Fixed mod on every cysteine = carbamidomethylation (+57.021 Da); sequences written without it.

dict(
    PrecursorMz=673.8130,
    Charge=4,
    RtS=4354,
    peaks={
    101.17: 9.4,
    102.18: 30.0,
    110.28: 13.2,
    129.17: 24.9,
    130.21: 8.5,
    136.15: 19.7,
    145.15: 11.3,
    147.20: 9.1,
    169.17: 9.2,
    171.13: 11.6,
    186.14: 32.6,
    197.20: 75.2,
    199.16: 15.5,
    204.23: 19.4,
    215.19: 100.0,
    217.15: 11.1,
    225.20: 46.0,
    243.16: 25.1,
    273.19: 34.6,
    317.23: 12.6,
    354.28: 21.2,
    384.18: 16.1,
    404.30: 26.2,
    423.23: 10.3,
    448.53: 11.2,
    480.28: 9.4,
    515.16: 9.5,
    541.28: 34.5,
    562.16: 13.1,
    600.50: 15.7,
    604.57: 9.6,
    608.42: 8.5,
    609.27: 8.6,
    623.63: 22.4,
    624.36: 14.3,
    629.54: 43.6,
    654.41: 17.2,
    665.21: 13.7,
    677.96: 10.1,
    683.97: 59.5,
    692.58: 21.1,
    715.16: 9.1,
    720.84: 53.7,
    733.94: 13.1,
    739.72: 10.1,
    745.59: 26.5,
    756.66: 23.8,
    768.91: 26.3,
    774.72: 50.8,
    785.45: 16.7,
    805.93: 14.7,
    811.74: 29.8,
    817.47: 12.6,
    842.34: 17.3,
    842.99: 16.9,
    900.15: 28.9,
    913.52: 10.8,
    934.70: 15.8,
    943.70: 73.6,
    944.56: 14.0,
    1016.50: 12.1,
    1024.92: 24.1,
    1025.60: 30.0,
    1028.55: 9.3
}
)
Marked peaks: y1 = 147.20, y2 = 204.23, y3 = 317.23, y4 = 404.30, y5 = 541.28, y6 = 654.41, y7 = 785.45, y8 = 913.52, y9 = 1028.55, y12++ = 692.58, y13++ = 756.66, y15++ = 842.34, y15+++ = 562.16, y16++ = 900.15, y16+++ = 600.50, y17++ = 943.70, y17+++ = 629.54, y18++ = 1024.92, y18+++ = 683.97, y20+++ = 745.59, y21+++ = 774.72, b2 = 243.16, y1-H2O = 129.17, y2-H2O = 186.14, b2-H2O = 225.20, b3-H2O = 354.28, a2 = 215.19, H immonium = 110.28, Y immonium = 136.15
Candidates, best first: {"ELESGQYSDGDKHAFDQMLHSLGK": 0.99}
PTMs: none
Elemental formula: C115H174N32O41S
Theoretical neutral mass: 2691.2235 Da
Precursor error: -0.2 ppm
Intensity explained: 58%
Bonds covered: 18 of 23
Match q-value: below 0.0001
Neutral mass: 2691.223 Da
Residues the ladder does not order: E1-L2, G5-Q6, G10-D11, H13-F15

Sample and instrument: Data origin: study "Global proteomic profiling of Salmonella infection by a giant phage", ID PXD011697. The origin of the sample is Salmonella phage SPN3US. Sample details: material: cells; medium: M9CA medium with glucose. The digest was prepared with trypsin. What were the spectra measured on? Orbitrap Fusion Lumos. Fragment m/z values are accurate only to about 0.5.